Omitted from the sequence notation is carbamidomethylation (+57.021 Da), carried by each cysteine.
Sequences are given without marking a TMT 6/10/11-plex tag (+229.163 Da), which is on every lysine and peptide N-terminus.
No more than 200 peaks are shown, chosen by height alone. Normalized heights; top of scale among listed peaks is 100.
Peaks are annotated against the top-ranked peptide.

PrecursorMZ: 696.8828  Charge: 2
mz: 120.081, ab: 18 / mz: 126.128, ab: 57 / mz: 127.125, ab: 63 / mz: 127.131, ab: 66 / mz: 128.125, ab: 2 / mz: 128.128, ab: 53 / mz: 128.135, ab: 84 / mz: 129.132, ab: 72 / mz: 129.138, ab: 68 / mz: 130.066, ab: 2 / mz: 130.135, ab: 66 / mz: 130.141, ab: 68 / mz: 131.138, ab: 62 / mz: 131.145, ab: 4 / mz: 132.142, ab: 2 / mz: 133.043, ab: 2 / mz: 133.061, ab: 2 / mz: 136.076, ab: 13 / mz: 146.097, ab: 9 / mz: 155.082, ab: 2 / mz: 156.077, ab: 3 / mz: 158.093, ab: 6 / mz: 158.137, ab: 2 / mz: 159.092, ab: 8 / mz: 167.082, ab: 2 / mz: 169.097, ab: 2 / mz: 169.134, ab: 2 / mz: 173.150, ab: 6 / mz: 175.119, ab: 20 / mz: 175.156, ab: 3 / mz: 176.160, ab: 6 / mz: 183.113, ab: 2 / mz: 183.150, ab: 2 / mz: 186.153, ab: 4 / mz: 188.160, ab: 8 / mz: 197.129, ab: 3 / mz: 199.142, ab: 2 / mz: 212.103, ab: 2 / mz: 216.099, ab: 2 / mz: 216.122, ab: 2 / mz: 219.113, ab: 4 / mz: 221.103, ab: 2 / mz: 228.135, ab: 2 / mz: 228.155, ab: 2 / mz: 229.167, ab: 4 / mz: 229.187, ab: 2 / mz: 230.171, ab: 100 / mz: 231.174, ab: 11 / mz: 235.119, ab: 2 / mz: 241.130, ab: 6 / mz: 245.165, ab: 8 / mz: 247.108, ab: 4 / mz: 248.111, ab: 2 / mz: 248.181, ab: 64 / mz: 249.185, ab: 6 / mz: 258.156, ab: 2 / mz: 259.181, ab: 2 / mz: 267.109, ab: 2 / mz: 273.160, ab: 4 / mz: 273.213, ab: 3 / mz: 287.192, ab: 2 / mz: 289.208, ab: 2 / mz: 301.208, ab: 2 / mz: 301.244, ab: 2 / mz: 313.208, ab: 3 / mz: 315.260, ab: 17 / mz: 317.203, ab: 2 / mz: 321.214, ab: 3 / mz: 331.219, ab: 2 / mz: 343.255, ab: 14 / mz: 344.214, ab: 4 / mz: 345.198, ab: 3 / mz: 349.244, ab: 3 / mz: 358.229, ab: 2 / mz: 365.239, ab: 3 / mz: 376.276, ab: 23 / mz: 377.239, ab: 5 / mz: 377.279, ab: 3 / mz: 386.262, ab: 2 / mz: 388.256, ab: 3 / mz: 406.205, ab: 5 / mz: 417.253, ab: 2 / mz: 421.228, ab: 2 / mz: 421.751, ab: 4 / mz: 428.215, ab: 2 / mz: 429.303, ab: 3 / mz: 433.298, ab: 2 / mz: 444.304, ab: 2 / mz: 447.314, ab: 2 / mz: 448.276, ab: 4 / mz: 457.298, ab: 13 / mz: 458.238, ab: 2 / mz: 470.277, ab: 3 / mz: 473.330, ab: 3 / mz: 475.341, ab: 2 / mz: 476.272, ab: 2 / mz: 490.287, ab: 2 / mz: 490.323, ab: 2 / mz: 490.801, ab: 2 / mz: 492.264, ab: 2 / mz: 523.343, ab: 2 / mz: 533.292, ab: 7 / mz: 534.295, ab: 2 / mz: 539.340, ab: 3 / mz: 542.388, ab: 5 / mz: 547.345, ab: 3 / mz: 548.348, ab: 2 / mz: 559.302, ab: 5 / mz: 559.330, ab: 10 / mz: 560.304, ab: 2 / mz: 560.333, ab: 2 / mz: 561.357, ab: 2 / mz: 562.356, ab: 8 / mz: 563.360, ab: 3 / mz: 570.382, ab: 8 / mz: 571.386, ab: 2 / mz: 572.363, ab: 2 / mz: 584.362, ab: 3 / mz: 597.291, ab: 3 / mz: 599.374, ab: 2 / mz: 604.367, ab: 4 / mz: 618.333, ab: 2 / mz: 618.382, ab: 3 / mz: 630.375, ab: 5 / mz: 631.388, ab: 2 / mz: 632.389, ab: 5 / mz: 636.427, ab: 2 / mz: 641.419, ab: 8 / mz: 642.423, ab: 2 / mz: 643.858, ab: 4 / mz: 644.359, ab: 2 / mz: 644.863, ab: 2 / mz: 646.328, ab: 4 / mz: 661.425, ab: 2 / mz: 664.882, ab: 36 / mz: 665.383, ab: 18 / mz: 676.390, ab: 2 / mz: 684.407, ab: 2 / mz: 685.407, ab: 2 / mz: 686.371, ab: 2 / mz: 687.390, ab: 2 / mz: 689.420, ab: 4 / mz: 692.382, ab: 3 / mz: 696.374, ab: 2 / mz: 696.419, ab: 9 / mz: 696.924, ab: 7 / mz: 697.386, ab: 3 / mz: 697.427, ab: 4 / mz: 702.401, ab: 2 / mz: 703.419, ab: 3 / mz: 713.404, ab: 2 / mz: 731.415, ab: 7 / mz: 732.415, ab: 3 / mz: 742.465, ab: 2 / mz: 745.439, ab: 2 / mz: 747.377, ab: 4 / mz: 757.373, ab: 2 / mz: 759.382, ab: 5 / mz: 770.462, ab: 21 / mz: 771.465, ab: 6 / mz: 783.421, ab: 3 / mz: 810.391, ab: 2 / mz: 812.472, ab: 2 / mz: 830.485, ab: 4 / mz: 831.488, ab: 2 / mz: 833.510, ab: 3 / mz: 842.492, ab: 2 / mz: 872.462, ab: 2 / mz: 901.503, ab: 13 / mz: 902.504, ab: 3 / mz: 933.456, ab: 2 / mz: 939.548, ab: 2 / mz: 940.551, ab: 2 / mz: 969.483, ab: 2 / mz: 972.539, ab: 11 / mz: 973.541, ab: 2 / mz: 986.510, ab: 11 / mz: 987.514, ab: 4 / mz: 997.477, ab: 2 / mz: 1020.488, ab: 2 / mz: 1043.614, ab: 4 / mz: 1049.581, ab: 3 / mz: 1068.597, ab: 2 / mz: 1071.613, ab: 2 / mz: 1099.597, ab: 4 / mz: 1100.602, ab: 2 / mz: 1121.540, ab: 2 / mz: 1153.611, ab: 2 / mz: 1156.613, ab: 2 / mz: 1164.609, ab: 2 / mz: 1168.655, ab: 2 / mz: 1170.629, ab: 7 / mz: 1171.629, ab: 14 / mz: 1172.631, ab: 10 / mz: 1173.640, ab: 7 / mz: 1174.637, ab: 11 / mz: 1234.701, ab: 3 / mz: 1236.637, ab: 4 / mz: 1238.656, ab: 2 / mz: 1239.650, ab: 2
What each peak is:
  175.119 y1
  492.264 y4
  343.255 b1
  457.298 b2
  570.382 b3
  641.419 b4
  770.462 b5
  901.503 b6
  972.539 b7
  1071.613 b8
  158.093 y1-NH3
  258.156 y2-CH4SO
  559.302 y5-CH4SO
  759.382 y7-CH4SO
  872.462 y8-CH4SO
  986.510 y9-CH4SO
  315.260 a1
  429.303 a2
  542.388 a3
  742.465 a5
  1043.614 a8
  664.882 prec-CH4SO++
  230.171 cleaved tag
  126.128 tag reporter
  127.125 tag reporter
  127.131 tag reporter
  128.125 tag reporter
  128.128 tag reporter
  128.135 tag reporter
  129.132 tag reporter
  129.138 tag reporter
  130.135 tag reporter
  130.141 tag reporter
  131.138 tag reporter
  131.145 tag reporter
  132.142 tag reporter iso1
  231.174 cleaved tag iso1
  560.304 y5-CH4SO iso1
  571.386 b3 iso1
  642.423 b4 iso1
  665.383 prec-CH4SO++ iso1
  771.465 b5 iso1
  902.504 b6 iso1
  973.541 b7 iso1
  987.514 y9-CH4SO iso1
Ranking:
- INIAEMAVM(+15.99)R (prob. 99%)
Matched intensity: 63% | Bond coverage: 9 of 9 | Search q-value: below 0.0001 | Species: Mus musculus | Measured neutral mass: 1391.751 Da | Order taken from the database: none
Likely interfering peptide: LTDATVWK (2+), giving y1 376.276, b2 444.304, b3 559.330, y2 562.356, y3 661.425, b5 731.415, b6 830.485, y5 833.510, y7 1049.581

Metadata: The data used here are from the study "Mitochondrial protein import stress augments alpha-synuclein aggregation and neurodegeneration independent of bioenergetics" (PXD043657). The specimen is from Mus musculus. Recorded for this sample: material: spinal cord, Triton X-100 insoluble fraction; extract: 0.5% Triton X-100 insoluble fraction. The proteins had been digested by trypsin. Source instrument: Orbitrap Fusion Lumos.